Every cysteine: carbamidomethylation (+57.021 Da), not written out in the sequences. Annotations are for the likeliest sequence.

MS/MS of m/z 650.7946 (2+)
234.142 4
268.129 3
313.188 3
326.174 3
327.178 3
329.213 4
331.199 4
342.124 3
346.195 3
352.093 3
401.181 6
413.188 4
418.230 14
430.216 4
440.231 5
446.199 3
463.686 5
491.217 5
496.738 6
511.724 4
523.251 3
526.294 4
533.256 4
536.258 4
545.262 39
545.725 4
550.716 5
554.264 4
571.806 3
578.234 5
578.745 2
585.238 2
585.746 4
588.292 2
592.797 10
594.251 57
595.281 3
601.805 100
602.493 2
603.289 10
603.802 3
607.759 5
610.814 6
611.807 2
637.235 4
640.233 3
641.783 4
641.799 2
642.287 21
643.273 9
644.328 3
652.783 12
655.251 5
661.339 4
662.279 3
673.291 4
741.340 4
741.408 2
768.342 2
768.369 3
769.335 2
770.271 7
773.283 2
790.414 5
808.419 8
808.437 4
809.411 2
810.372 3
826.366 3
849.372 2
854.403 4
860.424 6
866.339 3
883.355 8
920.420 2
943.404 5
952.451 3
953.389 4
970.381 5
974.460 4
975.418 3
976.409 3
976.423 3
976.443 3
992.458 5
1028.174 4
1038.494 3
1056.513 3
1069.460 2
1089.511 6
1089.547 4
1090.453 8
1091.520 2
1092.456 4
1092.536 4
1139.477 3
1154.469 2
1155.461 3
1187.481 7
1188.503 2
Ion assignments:
m/z 234.142: y2
m/z 313.188: y3-H2O
m/z 326.174: b3
m/z 331.199: y3
m/z 418.230: y4
m/z 496.738: y9-H3PO4²⁺
m/z 533.256: y5
m/z 545.262: y10-H3PO4²⁺
m/z 545.725: y9²⁺
m/z 585.238: y10-H2O²⁺
m/z 585.746: y10-NH3²⁺
m/z 594.251: y10²⁺
m/z 601.805: precursor-H3PO4²⁺
m/z 640.233: b5
m/z 641.783: precursor-H2O²⁺
m/z 642.287: precursor-NH3²⁺
m/z 644.328: y6-NH3
m/z 655.251: PDS(ph)FK internal
m/z 661.339: y6
m/z 768.342: b6
m/z 770.271: PDS(ph)FKD internal
m/z 790.414: y7-H2O
m/z 808.419: y7
m/z 866.339: b7-NH3
m/z 883.355: b7
m/z 970.381: b8
m/z 975.418: y8
m/z 976.423: y8 13C
m/z 992.458: y9-H3PO4
m/z 1056.513: b10-H3PO4
m/z 1089.511: y10-H3PO4
m/z 1090.453: y9
m/z 1154.469: b10
m/z 1187.481: y10
Proposed peptide: LPDS(ph)FKDSPSK - 0.99
Modified residues: phosphorylation on S4
Error: -0.1 ppm
Bonds covered: 10 of 10
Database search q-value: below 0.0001
Organism: Homo sapiens
Residues the ladder does not order: none

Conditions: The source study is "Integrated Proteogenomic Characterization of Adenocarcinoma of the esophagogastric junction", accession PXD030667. The sample was prepared from Homo sapiens. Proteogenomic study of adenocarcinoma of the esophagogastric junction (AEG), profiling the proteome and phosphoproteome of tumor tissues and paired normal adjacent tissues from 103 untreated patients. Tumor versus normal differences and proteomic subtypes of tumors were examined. The digest was prepared with trypsin. The instrument was autoflex.